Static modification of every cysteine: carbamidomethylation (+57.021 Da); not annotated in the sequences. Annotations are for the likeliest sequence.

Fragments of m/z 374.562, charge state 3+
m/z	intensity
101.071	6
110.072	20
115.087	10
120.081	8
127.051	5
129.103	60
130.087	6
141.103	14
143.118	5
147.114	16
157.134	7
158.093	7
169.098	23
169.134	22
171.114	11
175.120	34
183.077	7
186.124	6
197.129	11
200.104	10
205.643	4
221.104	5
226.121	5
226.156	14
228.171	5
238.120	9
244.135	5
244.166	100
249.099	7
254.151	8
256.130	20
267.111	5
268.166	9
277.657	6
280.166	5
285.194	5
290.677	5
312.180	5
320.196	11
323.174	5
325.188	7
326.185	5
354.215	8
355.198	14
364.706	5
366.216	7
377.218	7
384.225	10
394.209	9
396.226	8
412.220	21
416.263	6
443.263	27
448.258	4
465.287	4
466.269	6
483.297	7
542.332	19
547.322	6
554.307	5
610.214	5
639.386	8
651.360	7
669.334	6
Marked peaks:
m/z 147.11: y1
m/z 244.17: y2
m/z 443.26: y4
m/z 542.33: y5
m/z 639.39: y6
m/z 320.20: y6++
m/z 228.17: b2
m/z 483.30: b5
m/z 290.68: b6++
m/z 129.10: y1-H2O
m/z 130.09: y1-NH3
m/z 226.16: y2-H2O
m/z 354.22: y3-H2O
m/z 355.20: y3-NH3
m/z 465.29: b5-H2O
m/z 466.27: b5-NH3
m/z 238.12: internal PAS-H2O
m/z 256.13: internal PAS
m/z 268.17: internal PVA
m/z 384.23: internal KPAS
m/z 396.23: internal PVAQ
m/z 101.07: imm. Q
Possible peptides:
1. VKPASPVAQPK - 99%
Mods: none | Formula: C51H88N14O14 | Share of listed intensity explained: 50% | Source protein: RNA-binding protein 33 (RBM33, Q96EV2) | Location: 761-771 | Taxon: Homo sapiens | Measured neutral mass: 1120.664 Da | Residues whose order the peaks leave open: V1-K2, P3-S5, A8-Q9

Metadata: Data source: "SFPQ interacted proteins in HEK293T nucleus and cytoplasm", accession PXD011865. Taxonomy: Homo sapiens. The protein sample was treated with trypsin for digestion. Fragment spectra were generated by HCD and measured on LTQ Orbitrap Elite.